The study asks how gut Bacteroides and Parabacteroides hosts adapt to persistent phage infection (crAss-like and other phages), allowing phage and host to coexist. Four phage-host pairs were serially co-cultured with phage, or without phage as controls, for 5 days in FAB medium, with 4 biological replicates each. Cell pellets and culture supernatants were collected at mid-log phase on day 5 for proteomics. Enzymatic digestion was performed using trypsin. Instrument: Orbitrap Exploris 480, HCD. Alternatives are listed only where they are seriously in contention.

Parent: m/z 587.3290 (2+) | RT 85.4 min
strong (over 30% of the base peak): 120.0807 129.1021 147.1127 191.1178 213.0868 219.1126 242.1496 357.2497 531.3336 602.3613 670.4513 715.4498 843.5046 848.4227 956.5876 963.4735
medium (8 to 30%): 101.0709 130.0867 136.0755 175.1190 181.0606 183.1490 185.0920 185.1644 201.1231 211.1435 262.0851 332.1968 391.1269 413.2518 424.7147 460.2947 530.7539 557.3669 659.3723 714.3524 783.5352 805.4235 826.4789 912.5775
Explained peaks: 147.1127 -> y1, 357.2497 -> y3, 557.3669 -> y5, 670.4513 -> y6, 783.5352 -> y7, 912.5775 -> y8, 262.0851 -> b2, 391.1269 -> b3, 129.1021 -> y1-18, 130.0867 -> y1-17
Possible peptides:
1. NM[Oxidation]EIISIPLK (confident)
Intensity explained: 25%; Measured neutral mass: 1172.643 Da; Residues the ladder does not order: N1-M2, S6-I7, P8-L9